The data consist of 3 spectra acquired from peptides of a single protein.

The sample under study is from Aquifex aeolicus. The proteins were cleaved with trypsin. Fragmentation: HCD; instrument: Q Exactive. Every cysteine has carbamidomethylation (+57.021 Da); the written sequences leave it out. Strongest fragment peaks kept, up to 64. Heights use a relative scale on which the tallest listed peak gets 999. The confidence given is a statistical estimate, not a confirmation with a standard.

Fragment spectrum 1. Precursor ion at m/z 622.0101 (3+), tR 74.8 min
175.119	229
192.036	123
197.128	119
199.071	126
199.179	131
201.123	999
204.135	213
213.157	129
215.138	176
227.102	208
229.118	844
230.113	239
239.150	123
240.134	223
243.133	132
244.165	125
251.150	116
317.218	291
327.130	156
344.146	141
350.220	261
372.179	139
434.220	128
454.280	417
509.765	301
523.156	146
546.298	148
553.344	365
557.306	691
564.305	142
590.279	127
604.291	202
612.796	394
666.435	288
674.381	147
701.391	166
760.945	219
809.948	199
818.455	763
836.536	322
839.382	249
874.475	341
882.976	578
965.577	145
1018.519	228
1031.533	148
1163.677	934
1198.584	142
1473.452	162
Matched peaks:
y2 +GK	204.14
y3 +I	317.22
y4 +H	454.28
y5 +V	553.34
y6 +I	666.44
y8 +GI	836.54
y9 +E	965.58
y11 +PT	1163.68
y14²⁺ +TQK	760.95
y15²⁺ +D	818.46
y16²⁺ +E	882.98
b2 +VE	229.12
b3 +D	344.15
b11	1198.58
y15-NH3²⁺	809.95
y16-NH3²⁺	874.48
a2	201.12
int TQ	230.11
int HI	251.15
int IVH	350.22
Potential peptides: {"VEDTQKPTEGIIVHIGK": "confident, 99%"}

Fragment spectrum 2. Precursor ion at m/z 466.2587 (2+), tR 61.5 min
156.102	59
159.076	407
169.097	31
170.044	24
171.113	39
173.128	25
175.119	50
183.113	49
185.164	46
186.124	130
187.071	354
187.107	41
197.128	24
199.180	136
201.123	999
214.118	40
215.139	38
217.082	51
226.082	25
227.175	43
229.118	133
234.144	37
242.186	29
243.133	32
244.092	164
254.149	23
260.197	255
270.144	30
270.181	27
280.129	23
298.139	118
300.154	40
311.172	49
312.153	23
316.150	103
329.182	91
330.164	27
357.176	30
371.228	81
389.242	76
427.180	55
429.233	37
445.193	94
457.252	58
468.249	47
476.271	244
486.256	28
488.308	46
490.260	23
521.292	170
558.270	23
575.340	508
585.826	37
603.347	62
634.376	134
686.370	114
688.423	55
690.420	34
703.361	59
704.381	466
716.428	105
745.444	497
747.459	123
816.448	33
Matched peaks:
y2 +LK	260.20
y3 +E	389.24
y4 +S	476.27
y5 +V	575.34
y6 +L	688.42
y7 +G	745.44
b2 +GE	187.07
b3 +G	244.09
b4 +L	357.18
y2-H2O	242.19
y3-H2O	371.23
y8-NH3²⁺	429.23
b3-H2O	226.08
a2	159.08
a4	329.18
precursor-H2O²⁺	457.25
int GLV	270.18
int VSE-H2O	298.14
int EGL	300.15
int SEL-H2O	312.15
int VSE	316.15
int SEL	330.16
Potential peptides: {"GEGLVSELK": "confident, 99%"}

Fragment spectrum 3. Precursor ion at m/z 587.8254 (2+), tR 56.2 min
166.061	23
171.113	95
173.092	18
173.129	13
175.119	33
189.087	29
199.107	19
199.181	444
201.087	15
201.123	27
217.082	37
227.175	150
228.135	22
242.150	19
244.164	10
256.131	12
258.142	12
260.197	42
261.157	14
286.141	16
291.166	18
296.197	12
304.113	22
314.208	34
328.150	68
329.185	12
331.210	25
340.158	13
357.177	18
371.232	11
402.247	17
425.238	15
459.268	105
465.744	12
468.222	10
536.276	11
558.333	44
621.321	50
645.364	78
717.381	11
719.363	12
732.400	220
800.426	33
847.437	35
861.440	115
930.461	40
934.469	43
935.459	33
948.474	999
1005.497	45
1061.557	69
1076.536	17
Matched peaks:
y1 +R	175.12
y3 +GV	331.21
y4 +A	402.25
y5 +G	459.27
y6 +V	558.33
y7 +S	645.36
y8 +S	732.40
y9 +E	861.44
y10 +S	948.47
y11 +I	1061.56
b2 +II	227.18
b3 +S	314.21
y10-H2O	930.46
b3-H2O	296.20
b4-H2O	425.24
a2	199.18
int IS-CO	173.13
int SE-CO	189.09
int IS	201.12
int SE	217.08
int VGA	228.14
int SES	304.11
Potential peptides: {"IISESSVGAGVR": "confident, 99%"}

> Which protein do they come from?
Alanine--tRNA ligase (alaS, O67323).

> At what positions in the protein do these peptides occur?
GEGLVSELK (470-478), VEDTQKPTEGIIVHIGK (515-531), IISESSVGAGVR (677-688).

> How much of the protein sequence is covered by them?
Together they cover 38 out of 867 residues (4%).